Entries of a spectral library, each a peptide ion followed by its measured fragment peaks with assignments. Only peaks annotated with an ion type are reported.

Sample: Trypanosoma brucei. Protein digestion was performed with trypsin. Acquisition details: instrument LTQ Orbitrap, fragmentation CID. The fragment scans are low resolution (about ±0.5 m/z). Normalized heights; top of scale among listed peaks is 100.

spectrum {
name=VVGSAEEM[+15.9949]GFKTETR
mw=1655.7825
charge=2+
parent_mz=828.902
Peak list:
(730.11 100) y13²⁺
(276.28 63) y2
(506.35 29) y4
(1381.52 19) b13
(701.45 18) y12²⁺
(1314.66 18) y11
(634.35 18) y5
(1482.79 18) b14
(1023.72 17) b10
(985.43 16) y8
(995.63 16) a10
}
Confidence in the match: 99%

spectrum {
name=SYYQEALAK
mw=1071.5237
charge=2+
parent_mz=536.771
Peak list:
(822.35 100) y7
(223.11 41) a2
(659.37 26) y6
(823.44 21) y7 13C
(251.07 19) b2
(411.83 18) y7²⁺
(527.55 15) precursor-H2O²⁺
(926.36 5) b8
(855.31 5) b7
(218.16 5) y2
(402.31 5) y4
(660.46 4) y6 13C
(331.31 4) y3
(414.18 4) b3
(493.38 3) y8²⁺
(908.36 3) b8-H2O
(742.24 3) b6
(927.47 3) b8 13C
(671.28 2) b5
}
Confidence in the match: 99%

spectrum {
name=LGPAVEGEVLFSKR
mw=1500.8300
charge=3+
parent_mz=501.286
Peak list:
(444.78 100) y12³⁺
(666.59 27) y12²⁺
(695.11 14) y13²⁺
(582.33 5) y10²⁺
(483.19 4) b10²⁺
(463.70 3) y13³⁺
(532.85 2) y9²⁺
}
Confidence in the match: 99%

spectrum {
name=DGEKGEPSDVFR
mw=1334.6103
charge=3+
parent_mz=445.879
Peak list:
(616.31 100) b6
(360.72 85) y6²⁺
(536.36 44) y4
(391.83 44) b8-H2O²⁺
(322.28 39) y2
(400.75 36) b8²⁺
(268.77 28) y4²⁺
(357.22 27) b7²⁺
(498.87 23) b10-H2O²⁺
(507.92 22) b10²⁺
(413.31 19) b4-NH3
(582.27 15) y10²⁺
}
Confidence in the match: 99%